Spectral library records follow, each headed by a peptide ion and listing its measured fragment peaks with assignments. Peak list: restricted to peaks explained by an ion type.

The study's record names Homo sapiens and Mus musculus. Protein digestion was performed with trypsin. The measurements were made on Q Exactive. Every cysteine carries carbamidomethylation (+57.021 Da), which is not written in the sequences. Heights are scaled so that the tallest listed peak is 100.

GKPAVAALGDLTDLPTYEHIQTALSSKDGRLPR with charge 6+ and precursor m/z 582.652
268.164 12 PAV internal
286.139 14 LGD internal
299.691 32 y5++
330.165 11 DLT internal
339.202 12 PAVA internal
410.239 14 PAVAA internal
453.282 8 b5
508.286 10 y9++
524.317 15 b6
560.315 12 y15+++
560.650 13 y15+++ 13C
564.828 10 y10++
595.356 36 b7
628.268 9 PTYEH internal
650.868 18 y12++
657.682 15 y17+++
658.018 23 y17+++ 13C
691.368 31 y18+++
706.385 9 y13-NH3++
714.899 24 y13++
723.718 100 y19+++
761.414 16 y20+++
771.441 24 y14++
839.968 23 y15++
880.489 21 b10
904.489 12 y16++
986.025 16 y17++
1036.553 9 y18++
1085.073 20 y19++
Estimated probability: 99%

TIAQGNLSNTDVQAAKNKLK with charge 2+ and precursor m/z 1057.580
187.144 58 a2
200.101 17 AQ internal
215.138 54 b2
502.335 26 y4
630.430 32 y5
772.504 32 y7
850.963 23 y16++
906.485 45 y17-NH3++
942.001 53 y18-NH3++
950.525 100 y18++
999.629 36 y9
1048.566 74 precursor-H2O++
1329.747 33 y12
1416.778 95 y13
1700.938 49 y16
Estimated probability: 99%

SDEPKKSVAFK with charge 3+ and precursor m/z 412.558
102.055 8 imm. E
120.081 12 imm. F
129.102 100 y1-H2O
130.086 17 y1-NH3
147.113 23 y1
175.071 15 a2
203.066 11 b2
365.219 9 y3
452.782 16 y8++
508.297 14 y9-H2O++
551.317 6 y5
574.820 7 y10++
679.417 8 y6
Estimated probability: 99%

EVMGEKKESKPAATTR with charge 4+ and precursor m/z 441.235
169.096 13 PA internal
175.119 32 y1
201.123 35 a2
308.673 100 y6++
377.214 36 y3
406.237 35 y11+++
436.733 22 precursor-H2O++++
436.983 18 precursor-H2O++++ 13C
448.251 43 y4
468.261 67 y13+++
511.939 43 y14+++
519.289 36 y5
544.803 18 y10++
616.336 82 y6
701.887 25 y13++
Estimated probability: 99%